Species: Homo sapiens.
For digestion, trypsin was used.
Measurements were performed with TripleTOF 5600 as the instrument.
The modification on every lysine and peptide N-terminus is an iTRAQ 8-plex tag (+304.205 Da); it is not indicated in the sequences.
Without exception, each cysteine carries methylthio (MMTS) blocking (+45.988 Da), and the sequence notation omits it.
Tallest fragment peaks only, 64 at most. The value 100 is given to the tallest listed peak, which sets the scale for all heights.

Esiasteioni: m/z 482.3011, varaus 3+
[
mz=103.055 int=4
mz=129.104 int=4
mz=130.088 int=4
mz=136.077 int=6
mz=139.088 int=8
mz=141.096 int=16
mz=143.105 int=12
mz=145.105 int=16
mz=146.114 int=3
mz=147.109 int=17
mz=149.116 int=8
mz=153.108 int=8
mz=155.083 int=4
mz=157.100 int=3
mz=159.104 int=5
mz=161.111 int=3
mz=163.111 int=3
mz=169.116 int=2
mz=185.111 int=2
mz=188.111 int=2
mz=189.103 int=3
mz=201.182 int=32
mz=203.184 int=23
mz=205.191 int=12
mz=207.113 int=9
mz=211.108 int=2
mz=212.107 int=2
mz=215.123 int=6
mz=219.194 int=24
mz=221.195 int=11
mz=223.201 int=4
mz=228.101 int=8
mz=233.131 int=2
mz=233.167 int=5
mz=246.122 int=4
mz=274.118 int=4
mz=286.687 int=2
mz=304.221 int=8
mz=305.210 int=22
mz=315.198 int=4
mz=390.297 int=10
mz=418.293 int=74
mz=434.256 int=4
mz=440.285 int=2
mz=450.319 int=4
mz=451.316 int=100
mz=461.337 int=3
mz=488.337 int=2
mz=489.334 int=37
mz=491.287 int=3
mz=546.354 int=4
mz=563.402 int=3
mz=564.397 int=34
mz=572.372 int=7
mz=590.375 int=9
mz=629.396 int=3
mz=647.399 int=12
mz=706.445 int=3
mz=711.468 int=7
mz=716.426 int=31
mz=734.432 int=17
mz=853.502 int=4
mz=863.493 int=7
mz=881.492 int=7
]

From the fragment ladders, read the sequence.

With m/z 482.3011 and charge 3+, the precursor has a neutral mass of 1443.881 Da.

From the C-terminus, the y series, with water plus one proton (19.018) as its origin:
y1 451.316: +432.298 = K(+304.21)
y2 564.397: +113.081 = L/I
y3 711.468: +147.071 = F
Delta mass, final y ion to intact peptide (MH+): 733.42 = a gap, left open

In the b series, reading runs from the N-terminus and begins at a proton (1.007):
b1 418.293: +417.286 = L/I with the terminal +304.21
b2 489.334: +71.041 = A
b3 590.375: +101.041 = T
b4 647.399: +57.024 = G
b5 734.432: +87.033 = S
b6 881.492: +147.060 = F
Whole peptide (MH+, less water) minus the last b ion: 545.39 = maybe K(+304.21) + L/I; order not shown

IATGSFLK matches; calculated mass 1443.891 Da. The mass differences alone cannot distinguish L from I.

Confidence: secure, 99%
Matched peaks: y1 at 451.316; y2 at 564.397; y3 at 711.468; b1 at 418.293; b2 at 489.334; b3 at 590.375; b4 at 647.399; b5 at 734.432; b6 at 881.492; b3-H2O at 572.372; b4-H2O at 629.396; b5-H2O at 716.426; b6-H2O at 863.493; a1 at 390.297; a2 at 461.337; a6 at 853.502; intact tag at 305.210